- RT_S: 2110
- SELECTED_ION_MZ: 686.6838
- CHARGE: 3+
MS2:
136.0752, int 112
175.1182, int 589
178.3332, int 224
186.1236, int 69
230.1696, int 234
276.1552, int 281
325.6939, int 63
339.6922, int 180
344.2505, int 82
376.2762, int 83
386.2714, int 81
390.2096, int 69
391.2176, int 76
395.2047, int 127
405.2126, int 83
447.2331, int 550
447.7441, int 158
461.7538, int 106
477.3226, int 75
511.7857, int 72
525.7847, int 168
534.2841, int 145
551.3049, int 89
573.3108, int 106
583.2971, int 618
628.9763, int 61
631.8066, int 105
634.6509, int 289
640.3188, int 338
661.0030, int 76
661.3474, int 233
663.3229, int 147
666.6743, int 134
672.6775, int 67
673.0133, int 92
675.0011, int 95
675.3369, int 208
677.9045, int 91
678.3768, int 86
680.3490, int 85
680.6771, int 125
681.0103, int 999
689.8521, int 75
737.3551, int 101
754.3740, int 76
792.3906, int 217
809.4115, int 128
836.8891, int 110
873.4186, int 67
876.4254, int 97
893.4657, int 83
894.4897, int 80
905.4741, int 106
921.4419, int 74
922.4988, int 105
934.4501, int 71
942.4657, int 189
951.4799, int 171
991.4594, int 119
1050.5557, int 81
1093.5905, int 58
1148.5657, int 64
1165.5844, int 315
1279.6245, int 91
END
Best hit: (+229.16)-RYEMLQDNVEGYRR - 0.99
Mods: a TMT 6/10/11-plex tag on the N-terminus
Calculated mass: 2057.0315 Da
Error: -1.0 ppm
Cleavages seen: 10 of 13
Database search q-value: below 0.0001
Protein: Nucleoprotein TPR (TPR, P12270)
Residues the ladder does not order: Y2-E3, G11-R13
Ions assigned: imm(Y) 136.08 | y_1+ 175.12 | whole tag 230.17 | y_4++ 276.16 | b_3++ 339.69 | b_1+ 386.27 | y_6++ 390.21 | b_4++ 405.21 | y_7++ 447.23 | b_5++ 461.75 | b_6++ 525.78 | y_4+ 551.30 | b_7++ 583.30 | b_8-NH3++ 631.81 | b_8++ 640.32 | b_3-NH3+ 661.35 | y_5-NH3+ 663.32 | b_3+ 678.38 | y_5+ 680.35 | precursor-H2O+++ 680.68 | precursor-NH3+++ 681.01 | b_9++ 689.85 | b_10++ 754.37 | b_4-NH3+ 792.39 | b_4+ 809.41 | y_13++ 836.89 | y_7-NH3+ 876.43 | y_7+ 893.47 | b_5-NH3+ 905.47 | b_5+ 922.50 | b_13++ 942.47 | y_8-NH3+ 991.46 | b_6+ 1050.56 | b_7-NH3+ 1148.57 | b_7+ 1165.58 | b_8+ 1279.62

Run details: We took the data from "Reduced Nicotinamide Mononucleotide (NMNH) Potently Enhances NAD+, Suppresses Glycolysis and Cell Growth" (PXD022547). Source species: Homo sapiens. Conditions of this sample: material: cultured cells. Digested with trypsin. Spectra from Orbitrap Fusion Lumos, fragmentation method HCD.